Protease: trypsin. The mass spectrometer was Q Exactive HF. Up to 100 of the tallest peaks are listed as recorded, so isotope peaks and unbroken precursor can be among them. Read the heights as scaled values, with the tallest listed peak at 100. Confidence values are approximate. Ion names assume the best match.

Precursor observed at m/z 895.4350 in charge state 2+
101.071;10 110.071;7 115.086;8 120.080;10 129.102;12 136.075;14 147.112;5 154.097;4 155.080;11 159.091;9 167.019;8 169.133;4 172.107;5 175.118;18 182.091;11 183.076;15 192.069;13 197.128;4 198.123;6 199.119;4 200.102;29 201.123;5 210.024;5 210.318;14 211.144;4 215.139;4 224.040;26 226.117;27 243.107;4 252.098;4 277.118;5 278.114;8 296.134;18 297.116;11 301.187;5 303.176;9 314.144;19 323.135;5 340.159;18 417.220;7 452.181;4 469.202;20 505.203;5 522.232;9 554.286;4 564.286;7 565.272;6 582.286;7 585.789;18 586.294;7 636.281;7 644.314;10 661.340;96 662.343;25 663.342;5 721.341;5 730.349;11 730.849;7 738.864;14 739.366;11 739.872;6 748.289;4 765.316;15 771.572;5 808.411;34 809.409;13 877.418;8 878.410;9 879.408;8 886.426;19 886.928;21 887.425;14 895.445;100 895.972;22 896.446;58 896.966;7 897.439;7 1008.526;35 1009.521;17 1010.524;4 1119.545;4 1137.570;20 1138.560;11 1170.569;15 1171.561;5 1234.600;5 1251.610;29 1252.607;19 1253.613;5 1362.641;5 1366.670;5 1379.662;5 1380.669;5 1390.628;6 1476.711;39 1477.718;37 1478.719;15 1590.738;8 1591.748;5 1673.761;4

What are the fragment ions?
175.118 is y1, 303.176 is y2, 417.220 is y3, 564.286 is y4, 661.340 is y5, 808.411 is y6, 1008.526 is y8, 1137.570 is y9, 1251.610 is y10, 1379.662 is y11, 1476.711 is y12, 738.864 is y12^2+, 200.102 is b2, 314.144 is b3, 644.314 is y5-NH3, 1119.545 is y9-H2O, 1362.641 is y11-NH3, 730.349 is y12-NH3^2+, 182.091 is b2-H2O, 183.076 is b2-NH3, 296.134 is b3-H2O, 297.116 is b3-NH3, 522.232 is b5-NH3, 765.316 is b7-NH3, 877.418 is b8-H2O, 101.071 is a1, 172.107 is a2, 886.426 is parent-H2O^2+, 198.123 is PQ-CO internal, 201.123 is LS internal, 226.117 is PQ internal, 243.107 is QN internal, 340.159 is NPQ internal, 469.202 is PQNE internal, 582.286 is PQNEL internal, 120.080 is immonium F, 662.343 is y5 isotope, 663.342 is y5 2nd isotope, 730.849 is y12-NH3^2+ isotope, 739.366 is y12^2+ isotope, 739.872 is y12^2+ 2nd isotope, 809.409 is y6 isotope, 886.928 is parent-H2O^2+ isotope, 887.425 is parent-H2O^2+ 2nd isotope, 1009.521 is y8 isotope, 1010.524 is y8 2nd isotope, 1252.607 is y10 isotope, 1253.613 is y10 2nd isotope, 1380.669 is y11 isotope, 1477.718 is y12 isotope, 1478.719 is y12 2nd isotope

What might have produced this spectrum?
QANPQNELSFPFNQR - 0.99